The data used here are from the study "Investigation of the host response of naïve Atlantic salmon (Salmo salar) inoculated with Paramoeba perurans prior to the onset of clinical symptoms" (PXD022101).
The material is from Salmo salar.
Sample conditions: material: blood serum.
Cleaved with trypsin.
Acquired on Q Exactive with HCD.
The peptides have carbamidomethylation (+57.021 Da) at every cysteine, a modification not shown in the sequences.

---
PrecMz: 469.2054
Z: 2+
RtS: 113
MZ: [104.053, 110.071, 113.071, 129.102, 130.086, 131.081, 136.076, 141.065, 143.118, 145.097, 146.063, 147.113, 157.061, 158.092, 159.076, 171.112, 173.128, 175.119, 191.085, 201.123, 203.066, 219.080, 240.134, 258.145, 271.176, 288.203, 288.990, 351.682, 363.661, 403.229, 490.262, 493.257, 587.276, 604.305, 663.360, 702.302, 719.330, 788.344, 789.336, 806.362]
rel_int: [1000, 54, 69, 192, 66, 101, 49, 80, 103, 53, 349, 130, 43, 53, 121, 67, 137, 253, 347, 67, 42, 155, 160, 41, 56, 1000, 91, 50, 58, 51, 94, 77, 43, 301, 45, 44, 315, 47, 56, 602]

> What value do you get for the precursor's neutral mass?
936.396 Da, which is the difference m/z − 1.00728 multiplied by 2.

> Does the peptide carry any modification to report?
Negative.

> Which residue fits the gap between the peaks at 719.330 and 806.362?
The spacing comes out at 87.032. That corresponds to serine (S), residue mass 87.032.

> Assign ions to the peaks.
104.053 [imm(M)]; 288.203 [y(2)]; 806.362 [y(7)]; 191.085 [a(2)]; 719.330 [y(6)]; 604.305 [y(5)]; 175.119 [y(1)]; 219.080 [b(2)]; 490.262 [y(4)]; 789.336 [y(7)-NH3]; 271.176 [y(2)-NH3]; 158.092 [y(1)-NH3]; 403.229 [y(3)]; 788.344 [y(7)-H2O]; 702.302 [y(6)-NH3]; 587.276 [y(5)-NH3]; 203.066 [int. SD]

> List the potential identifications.
MSDNSDLR
Probability: 99%
Other candidates: none

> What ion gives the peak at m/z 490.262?
The peak at m/z 490.262 belongs to y(4), i.e. the last 4 residues (SDLR), charge 1+.